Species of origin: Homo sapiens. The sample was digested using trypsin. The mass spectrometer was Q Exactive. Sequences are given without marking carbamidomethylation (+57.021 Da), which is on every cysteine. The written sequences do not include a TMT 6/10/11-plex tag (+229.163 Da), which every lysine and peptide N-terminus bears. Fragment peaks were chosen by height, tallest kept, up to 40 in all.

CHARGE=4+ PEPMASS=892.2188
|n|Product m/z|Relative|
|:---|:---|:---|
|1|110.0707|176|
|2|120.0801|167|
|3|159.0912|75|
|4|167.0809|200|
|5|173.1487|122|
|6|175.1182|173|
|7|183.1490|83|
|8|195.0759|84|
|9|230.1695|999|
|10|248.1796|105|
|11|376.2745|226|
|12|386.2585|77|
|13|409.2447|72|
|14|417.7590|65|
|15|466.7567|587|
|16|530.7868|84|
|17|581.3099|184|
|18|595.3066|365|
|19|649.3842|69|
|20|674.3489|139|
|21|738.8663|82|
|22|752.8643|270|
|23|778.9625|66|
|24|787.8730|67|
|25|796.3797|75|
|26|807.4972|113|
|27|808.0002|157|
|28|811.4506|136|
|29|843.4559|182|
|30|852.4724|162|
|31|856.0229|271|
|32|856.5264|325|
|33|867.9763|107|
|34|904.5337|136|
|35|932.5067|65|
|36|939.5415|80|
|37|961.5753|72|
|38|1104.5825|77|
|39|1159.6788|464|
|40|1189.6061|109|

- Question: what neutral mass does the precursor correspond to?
  3564.846 Da [(m/z − 1.00728) × 4].

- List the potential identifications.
  DKDDQEWESPS[Phospho]PPKPTVFISGVIAR (fairly confident); or DKDDQEWES[Phospho]PSPPKPTVFISGVIAR (doubtful)
The doubt is over which residue is modified.

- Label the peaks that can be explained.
  y1 (175.12), y9 (961.58), y11 (1159.68), y13++ (807.50), y14++ (856.02), b3++ (409.24), b4 (932.51), b4++ (466.76), b5++ (530.79), b6 (1189.61), b6++ (595.31), b8++ (752.86), b9++ (796.38), b9-NH3++ (787.87), imm. F (120.08), imm. W (159.09), tag ion (230.17), y13++ isotope (808.00), y14++ isotope (856.53)

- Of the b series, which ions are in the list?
  b3, b4, b5, b6, b8 and b9.

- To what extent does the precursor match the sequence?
  Since the calculated m/z is 892.2191, the error works out to -0.4 ppm.